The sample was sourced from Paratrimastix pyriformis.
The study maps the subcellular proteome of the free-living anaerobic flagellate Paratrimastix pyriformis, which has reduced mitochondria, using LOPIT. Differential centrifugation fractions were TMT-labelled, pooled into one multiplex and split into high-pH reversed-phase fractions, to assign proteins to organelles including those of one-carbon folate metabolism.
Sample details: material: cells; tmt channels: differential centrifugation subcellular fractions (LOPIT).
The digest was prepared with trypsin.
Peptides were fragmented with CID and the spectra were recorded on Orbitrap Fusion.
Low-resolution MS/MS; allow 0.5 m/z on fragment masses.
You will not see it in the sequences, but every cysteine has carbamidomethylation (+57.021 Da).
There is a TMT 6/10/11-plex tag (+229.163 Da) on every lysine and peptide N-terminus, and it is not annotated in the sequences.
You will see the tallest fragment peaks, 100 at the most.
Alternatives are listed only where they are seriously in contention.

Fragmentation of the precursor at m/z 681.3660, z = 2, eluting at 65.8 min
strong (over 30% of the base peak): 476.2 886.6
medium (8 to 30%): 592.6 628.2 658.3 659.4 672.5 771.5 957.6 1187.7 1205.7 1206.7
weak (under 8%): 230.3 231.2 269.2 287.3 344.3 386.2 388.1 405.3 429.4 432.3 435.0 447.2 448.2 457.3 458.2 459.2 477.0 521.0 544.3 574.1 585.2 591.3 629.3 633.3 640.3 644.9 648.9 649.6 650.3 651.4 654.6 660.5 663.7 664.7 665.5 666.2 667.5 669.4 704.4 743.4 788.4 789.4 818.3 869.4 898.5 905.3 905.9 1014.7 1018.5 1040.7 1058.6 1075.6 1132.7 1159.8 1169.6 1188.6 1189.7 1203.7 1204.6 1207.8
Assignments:
* 476.2 = y4+
* 591.3 = y5+ +D
* 818.3 = y7+ +NL
* 1075.6 = y10+ +GLS
* 344.3 = b2+ +GG
* 457.3 = b3+ +L
* 544.3 = b4+ +S
* 658.3 = b5+ +N
* 771.5 = b6+ +L
* 886.6 = b7+ +D
* 957.6 = b8+ +A
* 1058.6 = b9+ +T
* 1187.7 = b10+ +E
* 388.1 = y3-NH3+
* 869.4 = b7-NH3+
* 1169.6 = b10-H2O+
* 429.4 = a3+
* 672.5 = parent-H2O++
* 477.0 = y4+ M+1
* 1188.6 = b10+ M+1
Top candidate: GGLSNLDATER - 0.99
Molecular formula: C53[13C]4H97N16[15N]O21
Calculated monoisotopic mass: 1360.7149 Da
Precursor mass error: +1.8 ppm
Share of listed intensity explained: 62%
Backbone bonds with an ion: 10 of 10
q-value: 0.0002
Source protein: tRNA(His) guanylyltransferase (PAPYR_9458, A0ABQ8UFG1)
Location: 177-187
Neutral mass: 1360.717 Da
Order not fixed by the main ion series: none